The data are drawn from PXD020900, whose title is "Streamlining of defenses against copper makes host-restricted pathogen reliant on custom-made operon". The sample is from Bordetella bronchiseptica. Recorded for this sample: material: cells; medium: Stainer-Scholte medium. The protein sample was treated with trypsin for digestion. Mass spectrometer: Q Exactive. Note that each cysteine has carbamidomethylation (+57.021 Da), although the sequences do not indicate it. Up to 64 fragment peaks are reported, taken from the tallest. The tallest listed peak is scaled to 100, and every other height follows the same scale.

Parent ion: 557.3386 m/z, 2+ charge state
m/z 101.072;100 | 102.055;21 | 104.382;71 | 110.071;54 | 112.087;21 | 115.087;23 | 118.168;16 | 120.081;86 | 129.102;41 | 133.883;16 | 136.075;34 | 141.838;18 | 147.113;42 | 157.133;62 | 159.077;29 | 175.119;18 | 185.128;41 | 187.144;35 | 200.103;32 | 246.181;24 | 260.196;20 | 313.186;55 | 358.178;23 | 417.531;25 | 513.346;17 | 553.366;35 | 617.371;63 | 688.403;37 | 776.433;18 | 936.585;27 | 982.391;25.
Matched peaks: 101.07 (immonium Q), 617.37 (y5), 157.13 (a2), 313.19 (b3), 147.11 (y1), 129.10 (y1-H2O), 185.13 (b2), 688.40 (y6), 553.37 (y5-CH4SO), 936.59 (y9-CH4SO), 358.18 (internal PM(ox)L), 260.20 (y2)
Sequence: LAQLAPM(ox)LLK (confident)
Modifications: oxidation on M7 | Molecular formula: C51H92N12O13S | Precursor mass error: -0.1 ppm | Explained intensity: 48% | Backbone bonds with an ion: 6 of 9 | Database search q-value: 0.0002 | Protein match: Glutathione S-transferase (L490_4696, A0ABR4RKU8) | Organism: Bordetella bronchiseptica | Precursor neutral mass: 1112.663 Da